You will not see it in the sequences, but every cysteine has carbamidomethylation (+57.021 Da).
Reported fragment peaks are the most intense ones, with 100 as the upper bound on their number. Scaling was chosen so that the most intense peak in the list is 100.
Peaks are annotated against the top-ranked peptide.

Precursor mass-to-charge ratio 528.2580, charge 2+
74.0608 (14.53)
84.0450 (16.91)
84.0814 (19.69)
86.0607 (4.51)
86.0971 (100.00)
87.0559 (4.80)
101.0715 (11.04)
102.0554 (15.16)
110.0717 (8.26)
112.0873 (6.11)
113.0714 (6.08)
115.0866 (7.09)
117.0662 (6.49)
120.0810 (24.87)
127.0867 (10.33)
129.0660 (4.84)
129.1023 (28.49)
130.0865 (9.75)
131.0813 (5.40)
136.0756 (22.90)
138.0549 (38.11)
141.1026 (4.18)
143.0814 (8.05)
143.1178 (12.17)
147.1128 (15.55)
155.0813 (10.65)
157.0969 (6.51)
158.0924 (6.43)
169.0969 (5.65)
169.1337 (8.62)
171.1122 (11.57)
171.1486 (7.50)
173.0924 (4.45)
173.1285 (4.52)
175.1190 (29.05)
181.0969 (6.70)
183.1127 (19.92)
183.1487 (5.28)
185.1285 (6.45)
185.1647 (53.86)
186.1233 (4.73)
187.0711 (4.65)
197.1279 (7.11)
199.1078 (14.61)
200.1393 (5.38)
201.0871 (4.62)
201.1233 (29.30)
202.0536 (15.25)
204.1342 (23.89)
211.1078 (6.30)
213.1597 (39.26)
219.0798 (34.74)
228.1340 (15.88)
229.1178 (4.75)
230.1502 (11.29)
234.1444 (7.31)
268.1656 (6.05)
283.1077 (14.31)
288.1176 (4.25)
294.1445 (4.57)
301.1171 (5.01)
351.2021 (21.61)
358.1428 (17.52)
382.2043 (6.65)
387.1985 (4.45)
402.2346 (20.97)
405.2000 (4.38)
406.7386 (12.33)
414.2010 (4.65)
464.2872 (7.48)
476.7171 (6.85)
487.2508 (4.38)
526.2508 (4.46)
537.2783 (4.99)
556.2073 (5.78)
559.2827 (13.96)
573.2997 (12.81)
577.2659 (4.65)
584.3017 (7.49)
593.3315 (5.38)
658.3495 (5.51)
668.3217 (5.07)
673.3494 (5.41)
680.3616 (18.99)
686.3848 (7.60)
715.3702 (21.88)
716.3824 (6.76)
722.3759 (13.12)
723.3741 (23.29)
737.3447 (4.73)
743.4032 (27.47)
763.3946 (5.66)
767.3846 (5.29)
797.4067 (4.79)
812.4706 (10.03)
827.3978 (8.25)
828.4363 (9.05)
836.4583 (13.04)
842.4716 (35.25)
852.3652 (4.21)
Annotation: 147.1128: y1 +K, 204.1342: y2 +G, 351.2021: y3 +F, 464.2872: y4 +L, 593.3315: y5 +E, 680.3616: y6 +S, 827.3978: y7 +M(+15.99), 414.2010: y7++, 229.1178: b2 +EV, 129.1023: y1-H2O, 130.0865: y1-NH3, 186.1233: y2-H2O, 763.3946: y7-CH4SO, 382.2043: y7-CH4SO++, 405.2000: y7-H2O++, 211.1078: b2-H2O, 358.1428: b3-H2O, 102.0554: a1, 201.1233: a2, 84.0450: E-H2O immonium, 84.0814: K-NH3 immonium, 86.0971: L/I immonium, 120.0810: F immonium
Putative peptide: EVM(+15.99)SELFGK
Est. probability: 99%
Close rivals: none found
PTMs: oxidation on M3; Formula: C46H74N10O16S; Calculated mass: 1054.5005 Da; Precursor mass error: +0.9 ppm; Bonds covered: 7 of 8; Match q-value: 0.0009

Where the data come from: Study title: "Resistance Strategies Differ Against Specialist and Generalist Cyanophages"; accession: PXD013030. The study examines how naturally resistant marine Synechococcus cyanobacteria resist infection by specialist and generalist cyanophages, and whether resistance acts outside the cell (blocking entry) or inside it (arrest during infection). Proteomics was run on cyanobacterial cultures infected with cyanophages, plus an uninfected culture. Proteins extracted in 2% SDC with sonication, reduced, alkylated and digested twice with trypsin, desalted on C18 tips; label-free reverse-phase nanoLC (180 min gradient) on a Q Exactive Plus, positive mode, top-10 HCD. Recorded for this sample: organism: Synechococcus; treatment: cyanophage infection. Proteins were cut into peptides with trypsin. Fragmentation by HCD.